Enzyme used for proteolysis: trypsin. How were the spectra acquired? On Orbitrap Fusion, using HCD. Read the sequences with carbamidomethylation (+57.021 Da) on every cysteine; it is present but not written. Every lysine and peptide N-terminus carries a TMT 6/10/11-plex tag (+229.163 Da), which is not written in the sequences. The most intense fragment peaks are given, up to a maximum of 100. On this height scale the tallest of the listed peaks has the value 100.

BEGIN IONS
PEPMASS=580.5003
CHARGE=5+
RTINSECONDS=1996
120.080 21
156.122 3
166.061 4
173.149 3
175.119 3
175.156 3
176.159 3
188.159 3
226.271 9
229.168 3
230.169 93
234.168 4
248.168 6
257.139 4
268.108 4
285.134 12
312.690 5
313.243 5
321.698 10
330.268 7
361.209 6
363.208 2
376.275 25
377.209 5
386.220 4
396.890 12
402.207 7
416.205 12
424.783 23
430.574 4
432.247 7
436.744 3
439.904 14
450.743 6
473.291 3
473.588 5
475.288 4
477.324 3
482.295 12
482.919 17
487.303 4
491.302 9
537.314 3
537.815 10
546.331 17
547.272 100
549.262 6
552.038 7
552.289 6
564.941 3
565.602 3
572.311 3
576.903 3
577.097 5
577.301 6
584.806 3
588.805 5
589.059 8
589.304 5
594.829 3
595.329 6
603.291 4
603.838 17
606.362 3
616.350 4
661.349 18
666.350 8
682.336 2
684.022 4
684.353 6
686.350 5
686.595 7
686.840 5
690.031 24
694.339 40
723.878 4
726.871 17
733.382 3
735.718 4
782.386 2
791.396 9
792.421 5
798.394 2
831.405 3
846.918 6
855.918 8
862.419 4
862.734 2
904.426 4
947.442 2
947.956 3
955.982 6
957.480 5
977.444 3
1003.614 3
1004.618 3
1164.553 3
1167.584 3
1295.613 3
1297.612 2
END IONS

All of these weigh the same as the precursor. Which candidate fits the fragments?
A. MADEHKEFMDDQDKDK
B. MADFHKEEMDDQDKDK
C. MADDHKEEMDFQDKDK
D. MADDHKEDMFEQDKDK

Choice B (MADFHKEEMDDQDKDK).

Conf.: 0.99
Explained peaks:
  120.08 immonium F
  230.17 cleaved tag
  257.14 internal-FH-CO
  285.13 internal-FH
  361.21 b1
  376.28 y1
  396.89 b6+++
  416.21 b5++
  424.78 y3++
  432.25 b2
  439.90 b7+++
  473.29 y2-H2O
  482.30 y4++
  482.92 b8+++
  487.30 internal-KE
  491.30 y2
  537.31 y5-H2O++
  537.82 y5-NH3++
  546.33 y5++
  547.27 b3
  564.94 b10+++
  576.90 precursor-H2O^5
  577.10 precursor-NH3^5
  577.30 precursor-NH3^5 iso1
  594.83 b6++
  595.33 y6-NH3++
  603.29 b11+++
  603.84 y6++
  616.35 internal-KEE
  661.35 y7++
  666.35 a4
  690.03 y11+++
  694.34 b4
  723.88 b8++
  726.87 y8++
  735.72 y12+++
  782.39 y9-H2O++
  791.40 y9++
  831.41 b5
  846.92 b10++
  855.92 y10++
  904.43 b11++
  1167.58 y13-H2O++